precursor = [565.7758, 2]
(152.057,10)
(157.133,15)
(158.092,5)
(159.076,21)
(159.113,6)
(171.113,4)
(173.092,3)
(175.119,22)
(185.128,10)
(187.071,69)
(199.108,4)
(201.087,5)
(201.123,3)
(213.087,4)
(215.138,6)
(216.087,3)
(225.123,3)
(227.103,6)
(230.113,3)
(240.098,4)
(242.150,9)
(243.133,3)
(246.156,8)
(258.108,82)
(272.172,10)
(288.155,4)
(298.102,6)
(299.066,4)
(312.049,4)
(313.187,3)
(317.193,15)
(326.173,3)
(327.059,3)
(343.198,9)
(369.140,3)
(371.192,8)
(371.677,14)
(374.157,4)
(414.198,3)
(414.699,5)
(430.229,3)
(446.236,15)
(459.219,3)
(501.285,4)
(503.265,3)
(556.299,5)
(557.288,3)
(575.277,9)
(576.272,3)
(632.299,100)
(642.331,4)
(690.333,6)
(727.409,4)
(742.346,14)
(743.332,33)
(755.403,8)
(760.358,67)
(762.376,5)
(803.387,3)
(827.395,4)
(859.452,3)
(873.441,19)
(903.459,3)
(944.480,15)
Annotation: 157.133 (int. AL-CO) | 158.092 (y(1)-NH3) | 159.076 (a(2)) | 173.092 (int. EA-CO) | 175.119 (y(1)) | 185.128 (int. AL) | 187.071 (b(2)) | 201.087 (int. EA) | 230.113 (a(3)) | 240.098 (b(3)-H2O) | 242.150 (int. LQ) | 246.156 (y(2)) | 258.108 (b(3)) | 313.187 (int. ALQ) | 317.193 (y(3)) | 343.198 (a(4)) | 371.192 (b(4)) | 371.677 (y(7)-H2O++) | 446.236 (y(4)) | 575.277 (y(5)) | 632.299 (y(6)) | 742.346 (y(7)-H2O) | 743.332 (y(7)-NH3) | 760.358 (y(7)) | 873.441 (y(8)) | 944.480 (y(9))
Possible peptides:
1. GEALQGEEAAR, 99%
Calculated monoisotopic mass: 1129.5364 Da | Error: +0.6 ppm | Bonds covered: 9 of 10 | Organism: Ruegeria pomeroyi | Stretches of unproven order: G1-E2

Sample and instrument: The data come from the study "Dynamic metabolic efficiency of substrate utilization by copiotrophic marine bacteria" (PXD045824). Organisms in this study: Alteromonas macleodii and Ruegeria pomeroyi DSS-3. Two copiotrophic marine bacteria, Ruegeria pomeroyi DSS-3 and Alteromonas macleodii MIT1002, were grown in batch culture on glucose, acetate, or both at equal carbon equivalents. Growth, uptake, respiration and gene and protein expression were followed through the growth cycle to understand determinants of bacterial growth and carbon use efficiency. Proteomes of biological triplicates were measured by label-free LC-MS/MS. Sample details: strain: DSS-3; material: cells; medium: glucose + acetate. The protein sample was treated with trypsin for digestion. Mass spectrometer used: Orbitrap Fusion.